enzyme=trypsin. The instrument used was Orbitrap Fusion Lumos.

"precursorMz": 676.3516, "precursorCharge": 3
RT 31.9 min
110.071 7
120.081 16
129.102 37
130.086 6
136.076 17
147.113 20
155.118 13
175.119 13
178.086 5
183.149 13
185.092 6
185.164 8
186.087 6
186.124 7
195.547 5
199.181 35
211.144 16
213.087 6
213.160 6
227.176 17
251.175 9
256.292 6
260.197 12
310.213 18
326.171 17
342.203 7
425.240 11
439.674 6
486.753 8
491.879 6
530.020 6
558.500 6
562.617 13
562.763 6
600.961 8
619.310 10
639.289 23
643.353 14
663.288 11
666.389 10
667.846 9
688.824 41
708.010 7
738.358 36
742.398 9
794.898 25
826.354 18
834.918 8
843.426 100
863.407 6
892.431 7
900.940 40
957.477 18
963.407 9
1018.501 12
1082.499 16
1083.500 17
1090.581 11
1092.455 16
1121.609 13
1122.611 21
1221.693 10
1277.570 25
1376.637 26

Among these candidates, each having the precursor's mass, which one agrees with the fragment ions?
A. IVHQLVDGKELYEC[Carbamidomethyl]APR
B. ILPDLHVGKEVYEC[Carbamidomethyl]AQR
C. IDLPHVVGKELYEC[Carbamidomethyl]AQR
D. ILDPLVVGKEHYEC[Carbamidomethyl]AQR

ILDPLVVGKEHYEC[Carbamidomethyl]AQR, listed as D. Counting the matched b and y ions gives 3 for A, 8 for B, 7 for C and 16 for D.

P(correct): 99%
Peak labels: imm H = 110.07 | imm Y = 136.08 | y1 = 175.12 | int(PL-CO) = 183.15 | int(DP-CO) = 185.09 | int(LV-CO) = 185.16 | int(GK) = 186.12 | a2 = 199.18 | int(PL) = 211.14 | int(DP) = 213.09 | int(LV) = 213.16 | b2 = 227.18 | int(PLV) = 310.21 | int(LDP) = 326.17 | b3 = 342.20 | int(DPLV) = 425.24 | y14^3+ = 562.62 | y15^3+ = 600.96 | y10^2+ = 639.29 | y5 = 663.29 | y11^2+ = 688.82 | y12^2+ = 738.36 | y13^2+ = 794.90 | y6 = 826.35 | y14-NH3^2+ = 834.92 | y14^2+ = 843.43 | y15-NH3^2+ = 892.43 | y15^2+ = 900.94 | y16^2+ = 957.48 | y7 = 963.41 | y8 = 1092.46 | y10 = 1277.57 | y11 = 1376.64